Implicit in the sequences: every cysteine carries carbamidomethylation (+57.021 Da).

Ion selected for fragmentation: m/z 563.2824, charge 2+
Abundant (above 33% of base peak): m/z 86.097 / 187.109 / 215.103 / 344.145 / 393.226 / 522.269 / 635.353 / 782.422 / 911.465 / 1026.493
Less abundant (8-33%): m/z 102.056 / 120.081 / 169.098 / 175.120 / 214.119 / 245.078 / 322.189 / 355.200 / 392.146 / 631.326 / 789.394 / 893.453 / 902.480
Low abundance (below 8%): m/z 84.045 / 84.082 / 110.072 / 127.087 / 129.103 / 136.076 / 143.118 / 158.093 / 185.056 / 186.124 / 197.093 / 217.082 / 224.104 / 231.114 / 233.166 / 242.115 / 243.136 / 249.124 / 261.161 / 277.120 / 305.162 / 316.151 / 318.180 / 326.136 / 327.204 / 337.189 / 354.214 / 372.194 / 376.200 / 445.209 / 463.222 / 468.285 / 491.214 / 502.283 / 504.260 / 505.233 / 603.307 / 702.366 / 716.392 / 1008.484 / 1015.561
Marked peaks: y1 (175.120) | y2 (322.189) | y3 (393.226) | y4 (522.269) | y5 (635.353) | y5(2+) (318.180) | y6 (782.422) | y7 (911.465) | y8 (1026.493) | b2 (215.103) | b3 (344.145) | b4 (491.214) | y1-NH3 (158.093) | y2-NH3 (305.162) | y3-NH3 (376.200) | y4-H2O (504.260) | y7-H2O (893.453) | y8-H2O (1008.484) | b2-H2O (197.093) | b3-H2O (326.136) | a2 (187.109) | a3 (316.151) | a4 (463.222) | internal DE-CO (217.082) | internal FL-CO (233.166) | internal LE (243.136) | internal DE (245.078) | internal EF-CO (249.124) | internal FL (261.161) | internal EF (277.120) | internal DEF (392.146) | internal DEFL (505.233) | Imm-E-H2O (84.045) | Imm-L/I (86.097) | Imm-E (102.056) | Imm-F (120.081)
Possible identities:
#1 VDEFLEAFR: 0.99
Formula: C52H76N12O16 | Monoisotopic mass: 1124.5502 Da | Matched intensity: 83% | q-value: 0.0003 | Precursor neutral mass: 1124.550 Da

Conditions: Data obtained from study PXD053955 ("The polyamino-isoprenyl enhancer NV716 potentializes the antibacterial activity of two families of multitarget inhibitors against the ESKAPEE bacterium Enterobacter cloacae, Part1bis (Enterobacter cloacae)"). Species of origin: Enterobacter cloacae. Experimental condition: strain: ATCC 23355; material: cell lysate; extract: streptavidin enrichment of click-labelled proteins. Protease for the digest: trypsin. MS/MS acquired on Q Exactive Plus. Note that fragments of known charge are reported as if singly charged.